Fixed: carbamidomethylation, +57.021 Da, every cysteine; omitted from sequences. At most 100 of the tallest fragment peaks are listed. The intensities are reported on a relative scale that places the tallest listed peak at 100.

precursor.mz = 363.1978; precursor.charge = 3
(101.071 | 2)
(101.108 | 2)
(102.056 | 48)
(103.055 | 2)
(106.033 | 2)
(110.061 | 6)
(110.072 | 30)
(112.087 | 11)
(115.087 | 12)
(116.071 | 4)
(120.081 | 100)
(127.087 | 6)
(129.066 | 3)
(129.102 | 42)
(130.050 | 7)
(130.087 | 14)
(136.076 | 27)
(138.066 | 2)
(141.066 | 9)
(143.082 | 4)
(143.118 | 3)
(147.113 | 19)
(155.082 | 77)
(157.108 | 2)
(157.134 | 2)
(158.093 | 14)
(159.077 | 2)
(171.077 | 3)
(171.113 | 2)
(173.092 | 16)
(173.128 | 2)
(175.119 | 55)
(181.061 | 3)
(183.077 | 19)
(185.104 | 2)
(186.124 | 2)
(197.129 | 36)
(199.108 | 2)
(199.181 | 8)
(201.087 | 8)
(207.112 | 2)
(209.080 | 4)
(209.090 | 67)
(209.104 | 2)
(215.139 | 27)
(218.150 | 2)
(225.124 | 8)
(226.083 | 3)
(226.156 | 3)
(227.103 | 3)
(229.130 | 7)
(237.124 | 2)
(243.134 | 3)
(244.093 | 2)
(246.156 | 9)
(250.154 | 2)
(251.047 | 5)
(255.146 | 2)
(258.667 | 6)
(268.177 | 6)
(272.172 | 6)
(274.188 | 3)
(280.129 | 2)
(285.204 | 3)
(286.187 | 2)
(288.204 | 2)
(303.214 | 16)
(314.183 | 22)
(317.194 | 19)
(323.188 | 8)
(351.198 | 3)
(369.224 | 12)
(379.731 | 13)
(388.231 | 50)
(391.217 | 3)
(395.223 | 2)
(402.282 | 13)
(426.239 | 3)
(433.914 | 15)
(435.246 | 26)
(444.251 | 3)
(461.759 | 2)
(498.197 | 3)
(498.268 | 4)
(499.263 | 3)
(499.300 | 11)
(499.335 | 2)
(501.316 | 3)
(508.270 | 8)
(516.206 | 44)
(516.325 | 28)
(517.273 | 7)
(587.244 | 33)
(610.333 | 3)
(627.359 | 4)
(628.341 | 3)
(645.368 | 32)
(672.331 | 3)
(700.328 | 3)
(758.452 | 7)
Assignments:
- 102.056: a(1)
- 129.102: y(1)-18
- 645.368: y(5)
- 516.325: y(4)
- 435.246: y(7)-18^2
- 314.183: y(5)-18^2
- 183.077: b(2)-18
- 147.113: y(1)
- 173.092: a(2)
- 303.214: y(2)
- 130.087: y(1)-17
- 402.282: y(3)
- 379.731: y(6)^2
- 499.300: y(4)-17
- 112.087: immonium R-17
- 323.188: y(5)^2
- 201.087: b(2)
- 758.452: y(6)
- 258.667: y(4)^2
- 627.359: y(5)-18
- 499.263: int ENVR
- 444.251: y(7)^2
- 285.204: y(2)-18
- 628.341: y(5)-17
- 286.187: y(2)-17
- 101.108: immonium K
- 250.154: y(4)-17^2
First choice: EAELENVRK, confident, 99%
Modified residues: none; Molecular formula: C45H78N14O17; Calculated mass: 1086.5669 Da; Error: +4.3 ppm

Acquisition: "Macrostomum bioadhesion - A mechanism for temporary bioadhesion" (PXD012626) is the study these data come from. The biological source of the sample is Macrostomum lignano. Sample conditions: strain: DV1; material: tail tissue; extract: deglycosylated. Digestion protease: trypsin. Instrument: Q Exactive (fragmentation by HCD).